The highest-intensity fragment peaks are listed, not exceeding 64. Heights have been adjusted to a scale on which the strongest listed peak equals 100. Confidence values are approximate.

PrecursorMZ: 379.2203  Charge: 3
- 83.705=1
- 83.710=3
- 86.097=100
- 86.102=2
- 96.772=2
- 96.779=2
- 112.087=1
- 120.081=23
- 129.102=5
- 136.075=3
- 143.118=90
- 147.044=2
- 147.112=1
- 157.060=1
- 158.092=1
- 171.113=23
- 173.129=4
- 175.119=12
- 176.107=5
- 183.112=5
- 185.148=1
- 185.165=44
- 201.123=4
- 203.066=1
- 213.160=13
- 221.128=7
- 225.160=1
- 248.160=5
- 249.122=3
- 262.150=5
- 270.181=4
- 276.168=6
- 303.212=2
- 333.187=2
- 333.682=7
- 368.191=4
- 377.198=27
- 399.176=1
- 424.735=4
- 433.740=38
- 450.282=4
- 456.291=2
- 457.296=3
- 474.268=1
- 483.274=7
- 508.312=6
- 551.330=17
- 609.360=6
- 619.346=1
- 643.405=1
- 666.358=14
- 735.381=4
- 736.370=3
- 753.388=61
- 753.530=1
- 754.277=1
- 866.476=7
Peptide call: GLVLSDTFKR (very strong, 99%)
Monoisotopic mass: 1134.6397 Da
Explained intensity: 89%
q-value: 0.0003
Neutral mass: 1134.639 Da
Residues the ladder does not order: G1-L2
Fragment annotation: 86.097: immonium L/I; 143.118: a2; 753.388: y6; 185.165: int LV-CO; 433.740: y7²⁺; 377.198: y6²⁺; 120.081: immonium F; 171.113: b2; 551.330: y4; 666.358: y5; 213.160: int LV; 175.119: y1; 866.476: y7; 483.274: y8²⁺; 333.682: y5²⁺; 221.128: int TF-CO; 276.168: y4²⁺; 183.112: int LS-H2O; 173.129: int LS-CO; 368.191: y6-H2O²⁺; 735.381: y6-H2O; 450.282: y3; 201.123: int LS; 424.735: y7-H2O²⁺; 270.181: b3; 249.122: int TF; 303.212: y2; 474.268: y8-H2O²⁺; 203.066: int SD; 112.087: immonium R-NH3; 158.092: y1-NH3

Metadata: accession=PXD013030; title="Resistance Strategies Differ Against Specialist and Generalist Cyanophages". Sample conditions: organism: Synechococcus; treatment: cyanophage infection. Digestion protease: trypsin. Instrument: Q Exactive, HCD.